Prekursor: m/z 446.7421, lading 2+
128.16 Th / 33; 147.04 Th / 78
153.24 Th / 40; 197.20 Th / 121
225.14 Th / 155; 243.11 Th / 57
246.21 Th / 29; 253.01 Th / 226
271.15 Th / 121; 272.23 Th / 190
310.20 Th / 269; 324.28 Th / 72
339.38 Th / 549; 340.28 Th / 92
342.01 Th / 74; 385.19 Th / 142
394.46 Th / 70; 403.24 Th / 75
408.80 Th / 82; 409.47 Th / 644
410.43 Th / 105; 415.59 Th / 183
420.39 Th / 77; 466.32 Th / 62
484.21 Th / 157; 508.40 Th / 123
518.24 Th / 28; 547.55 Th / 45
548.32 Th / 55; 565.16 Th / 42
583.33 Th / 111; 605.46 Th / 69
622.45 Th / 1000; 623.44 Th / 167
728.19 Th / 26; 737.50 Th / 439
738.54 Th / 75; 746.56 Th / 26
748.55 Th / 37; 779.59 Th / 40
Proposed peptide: [Acetyl]-LDNVVYK (prob. 75%)
Matched peaks: 147.04 y1, 310.20 y2, 409.47 y3, 508.40 y4, 622.45 y5, 737.50 y6, 271.15 b2, 385.19 b3, 484.21 b4, 583.33 b5, 746.56 b6, 605.46 y5-17, 253.01 b2-18, 466.32 b4-18, 128.16 a1, 243.11 a2, 410.43 y3 iso1, 623.44 y5 iso1, 738.54 y6 iso1

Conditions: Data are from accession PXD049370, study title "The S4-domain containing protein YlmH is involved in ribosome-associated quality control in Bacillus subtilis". Species sampled: Bacillus subtilis subsp. subtilis str. 168. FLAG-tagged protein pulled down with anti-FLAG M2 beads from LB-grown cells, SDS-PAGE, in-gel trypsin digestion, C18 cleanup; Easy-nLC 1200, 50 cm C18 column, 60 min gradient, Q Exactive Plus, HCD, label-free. Recorded for this sample: strain: 168; material: cells; medium: LB; extract: anti-FLAG affinity pull-down, in-gel tryptic digest. Enzymatic digestion was performed using trypsin. The instrument in this experiment was Q Exactive Plus. The fragment scans are low resolution (about ±0.5 m/z).